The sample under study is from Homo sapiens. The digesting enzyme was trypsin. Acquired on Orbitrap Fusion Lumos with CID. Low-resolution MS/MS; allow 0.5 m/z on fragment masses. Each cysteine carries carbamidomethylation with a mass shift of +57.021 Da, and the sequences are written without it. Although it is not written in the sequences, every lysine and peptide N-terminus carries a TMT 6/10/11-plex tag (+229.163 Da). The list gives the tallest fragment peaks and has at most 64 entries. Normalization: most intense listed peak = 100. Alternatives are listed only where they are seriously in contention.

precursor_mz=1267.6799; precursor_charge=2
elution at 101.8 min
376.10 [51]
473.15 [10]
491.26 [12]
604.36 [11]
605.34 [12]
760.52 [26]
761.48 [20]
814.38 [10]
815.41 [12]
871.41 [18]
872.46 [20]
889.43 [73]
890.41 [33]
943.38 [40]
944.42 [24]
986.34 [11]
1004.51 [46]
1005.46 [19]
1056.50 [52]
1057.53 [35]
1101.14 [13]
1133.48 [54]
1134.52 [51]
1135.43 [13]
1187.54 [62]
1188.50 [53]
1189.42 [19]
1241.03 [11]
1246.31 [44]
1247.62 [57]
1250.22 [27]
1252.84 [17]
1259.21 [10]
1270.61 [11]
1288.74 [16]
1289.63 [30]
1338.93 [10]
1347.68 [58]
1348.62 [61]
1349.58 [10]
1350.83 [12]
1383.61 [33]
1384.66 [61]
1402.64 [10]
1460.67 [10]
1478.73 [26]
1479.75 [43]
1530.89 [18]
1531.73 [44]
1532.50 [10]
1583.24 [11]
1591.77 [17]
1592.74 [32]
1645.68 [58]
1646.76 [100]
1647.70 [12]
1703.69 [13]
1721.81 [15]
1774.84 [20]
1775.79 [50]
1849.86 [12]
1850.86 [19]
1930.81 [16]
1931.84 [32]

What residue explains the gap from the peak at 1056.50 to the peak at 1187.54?
Between the peaks lies a gap of 131.04, matching methionine (M), for which the residue mass is 131.04.

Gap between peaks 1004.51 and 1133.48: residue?
The distance between the peaks is 128.97, which fits the residue mass of glutamate (E), 129.04.

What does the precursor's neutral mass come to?
2533.345 Da [(m/z − 1.00728) × 2].

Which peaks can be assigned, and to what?
376.10 (y1 +K); 491.26 (y2 +D); 604.36 (y3 +L); 760.52 (y5 +GV); 889.43 (y6 +E); 1004.51 (y7 +D); 1133.48 (y8 +E); 1347.68 (y10 +TI); 1478.73 (y11 +M); 1591.77 (y12 +L); 1849.86 (y14 +EE); 814.38 (b6); 943.38 (b7 +E); 1056.50 (b8 +L); 1187.54 (b9 +M); 1645.68 (b13); 1774.84 (b14 +E); 1930.81 (b16 +GV); 473.15 (y2-H2O); 871.41 (y6-H2O); 872.46 (y6-NH3); 1460.67 (y11-H2O); 1703.69 (y13-NH3); 1270.61 (b10-H2O); 1383.61 (b11-H2O); 890.41 (y6+i); 944.42 (b7+i); 1005.46 (y7+i); 1057.53 (b8+i); 1188.50 (b9+i); 1348.62 (y10+i)

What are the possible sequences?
{"SPLSAEELMTIEDEGVLDK": "99%"}

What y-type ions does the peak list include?
y1, y2, y3, y5, y6, y7, y8, y10, y11, y12 and y14.

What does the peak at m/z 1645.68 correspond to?
The signal at m/z 1645.68 is annotated b13: the first 13 residues (SPLSAEELMTIED), charge 1+.